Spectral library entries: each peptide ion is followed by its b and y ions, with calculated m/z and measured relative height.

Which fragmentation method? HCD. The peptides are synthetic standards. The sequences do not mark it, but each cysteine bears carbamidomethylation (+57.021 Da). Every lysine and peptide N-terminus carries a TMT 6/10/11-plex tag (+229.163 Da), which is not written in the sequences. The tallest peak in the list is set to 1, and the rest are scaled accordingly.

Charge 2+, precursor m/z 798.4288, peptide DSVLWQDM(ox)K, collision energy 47
345.197 0.64 b1
376.276 0.20 y1
432.229 1.00 b2
523.311 0.01 y2
531.298 0.73 b3
644.382 0.38 b4
830.461 0.04 b5
958.520 0.02 b6
1073.547 0.02 b7

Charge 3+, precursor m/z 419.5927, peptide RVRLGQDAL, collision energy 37
132.102 0.28 y1
193.639 0.03 b1^2
203.139 0.05 y2
321.224 0.03 b3^2
386.271 0.03 b1
406.277 0.23 b5^2
470.306 0.28 b6^2
527.820 1.00 b7^2
563.338 0.05 b8^2

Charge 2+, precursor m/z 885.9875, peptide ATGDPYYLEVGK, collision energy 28
301.207 0.09 b1
376.276 0.05 y1
402.255 0.04 b2
433.297 0.17 y2
459.276 0.02 b3
532.366 0.12 y3
574.303 1.00 b4
661.408 0.08 y4
774.492 0.08 y5
834.419 0.05 b6
937.556 0.04 y6
997.483 0.04 b7
1110.567 0.04 b8
1197.672 0.67 y8
1239.609 0.07 b9
1312.699 0.02 y9
1338.678 0.04 b10

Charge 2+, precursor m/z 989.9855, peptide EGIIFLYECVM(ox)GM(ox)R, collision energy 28
175.119 0.22 y1
322.154 0.03 y2
359.213 0.57 b1
379.176 0.09 y3
416.234 0.23 b2
526.211 0.05 y4
529.318 1.00 b3
625.280 0.03 y5
642.402 0.88 b4
785.310 0.15 y6
789.471 0.50 b5
902.555 0.51 b6
914.353 0.08 y7
1065.618 0.17 b7
1077.416 0.19 y8
1190.500 0.07 y9
1194.661 0.19 b8
1337.569 0.19 y10
1354.691 0.03 b9
1450.653 0.09 y11
1453.760 0.04 b10
1600.795 0.03 b11

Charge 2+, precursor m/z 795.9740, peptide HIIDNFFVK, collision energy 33
367.229 0.81 b1
376.276 1.00 y1
475.344 0.17 y2
480.313 0.52 b2
593.397 0.19 b3
622.413 0.27 y3
708.424 0.53 b4
883.524 0.57 y5
969.536 0.16 b6
998.551 0.30 y6
1111.635 0.42 y7
1224.719 0.18 y8

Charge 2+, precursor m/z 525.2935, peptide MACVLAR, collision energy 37
175.119 1.00 y1
246.156 0.07 y2
359.240 0.05 y3
361.211 0.19 b1
432.248 0.15 b2
458.309 0.06 y4
592.278 0.58 b3
618.339 0.33 y5
689.376 0.24 y6
691.347 0.65 b4
804.431 0.30 b5
875.468 0.18 b6

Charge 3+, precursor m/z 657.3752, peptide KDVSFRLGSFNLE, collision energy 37
148.060 0.31 y1
261.145 0.23 y2
294.218 0.07 b1^2
351.731 1.00 b2^2
375.187 0.02 y3
401.265 0.09 b3^2
444.781 0.07 b4^2
518.316 0.06 b5^2
587.428 0.02 b1
596.366 0.06 b6^2
652.908 0.01 b7^2
681.419 0.02 b8^2
702.455 0.13 b2
724.935 0.10 b9^2
798.469 0.12 b10^2
855.491 0.61 b11^2
912.033 0.02 b12^2
1082.563 0.01 y9
1169.595 0.06 y10
1268.663 0.08 y11
1383.690 0.02 y12

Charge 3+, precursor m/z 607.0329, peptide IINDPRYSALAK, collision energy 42
343.254 0.44 b1
376.276 0.19 y1
447.313 0.21 y2
456.338 0.14 b2
519.319 0.03 y7^2
560.397 0.10 y3
567.845 1.00 y8^2
570.381 0.16 b3
631.434 0.07 y4
685.408 0.69 b4
718.466 0.09 y5
881.529 0.09 y6

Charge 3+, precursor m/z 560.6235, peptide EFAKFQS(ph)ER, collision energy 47
175.119 1.00 y1
304.162 0.25 y2
359.213 0.55 b1
467.792 0.67 b4^2
506.281 0.32 b2
541.326 0.19 b5^2
577.318 0.25 b3
605.355 0.09 b6^2

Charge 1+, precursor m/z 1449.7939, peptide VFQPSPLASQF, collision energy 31
329.239 0.24 b1
452.214 0.01 y4
476.307 0.36 b2
604.366 1.00 b3
662.351 0.26 y6
701.418 0.07 b4
749.383 0.02 y7
788.450 0.49 b5
846.436 0.24 y8
885.503 0.02 b6
974.494 0.01 y9
998.587 0.31 b7
1069.624 0.26 b8
1121.563 0.03 y10
1156.656 0.16 b9
1284.715 0.11 b10